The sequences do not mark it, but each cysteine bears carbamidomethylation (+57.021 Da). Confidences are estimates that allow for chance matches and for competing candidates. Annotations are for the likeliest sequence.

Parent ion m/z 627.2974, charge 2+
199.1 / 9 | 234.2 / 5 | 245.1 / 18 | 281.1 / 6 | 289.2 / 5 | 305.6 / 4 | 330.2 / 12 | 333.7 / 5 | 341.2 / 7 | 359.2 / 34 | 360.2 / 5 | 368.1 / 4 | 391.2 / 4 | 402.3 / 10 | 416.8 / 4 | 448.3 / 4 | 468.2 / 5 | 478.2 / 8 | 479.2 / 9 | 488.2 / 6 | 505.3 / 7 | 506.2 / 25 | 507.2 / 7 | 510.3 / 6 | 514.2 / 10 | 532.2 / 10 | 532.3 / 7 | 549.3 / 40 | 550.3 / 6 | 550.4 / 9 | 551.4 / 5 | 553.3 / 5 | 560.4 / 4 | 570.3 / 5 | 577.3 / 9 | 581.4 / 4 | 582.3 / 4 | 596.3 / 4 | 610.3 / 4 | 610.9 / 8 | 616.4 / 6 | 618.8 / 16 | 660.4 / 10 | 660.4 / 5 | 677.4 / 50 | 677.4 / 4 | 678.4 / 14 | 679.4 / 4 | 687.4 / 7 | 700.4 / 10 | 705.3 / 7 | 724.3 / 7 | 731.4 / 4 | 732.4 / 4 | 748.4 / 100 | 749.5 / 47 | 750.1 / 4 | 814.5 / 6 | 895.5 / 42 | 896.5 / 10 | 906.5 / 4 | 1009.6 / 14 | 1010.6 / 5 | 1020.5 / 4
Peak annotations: 245.1 (b2+) | 289.2 (y2+) | 341.2 (b3-H2O+) | 359.2 (b3+) | 360.2 (b3+ isotope) | 402.3 (y3+) | 448.3 (y7++) | 478.2 (a4+) | 488.2 (b4-H2O+) | 505.3 (y8++) | 506.2 (b4+) | 507.2 (b4+ isotope) | 532.2 (y4-NH3+) | 549.3 (y4+) | 550.3 (y4+ isotope) | 577.3 (b5+) | 660.4 (y5-NH3+) | 677.4 (y5+) | 687.4 (b6-H2O+) | 705.3 (b6+) | 731.4 (y6-NH3+) | 748.4 (y6+) | 749.5 (y6+ isotope) | 895.5 (y7+) | 896.5 (y7+ isotope) | 1009.6 (y8+) | 1010.6 (y8+ isotope)
Candidates: {"DENFAQFLNR": "firm"}
Mods: none
Chemical formula: C55H80N16O18
Theoretical neutral mass: 1252.5836 Da
Matched intensity: 69%
Bonds covered: 7 of 9
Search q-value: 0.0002
Organism: Saccharomyces cerevisiae
Neutral mass: 1252.580 Da

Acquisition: Organism of origin: Saccharomyces cerevisiae. Sample conditions: strain: BY4741; material: isolated vacuoles; genotype: wild type; time: stationary phase. Protein digestion was performed with trypsin. Fragments were measured at unit resolution, so match them within 0.5 m/z.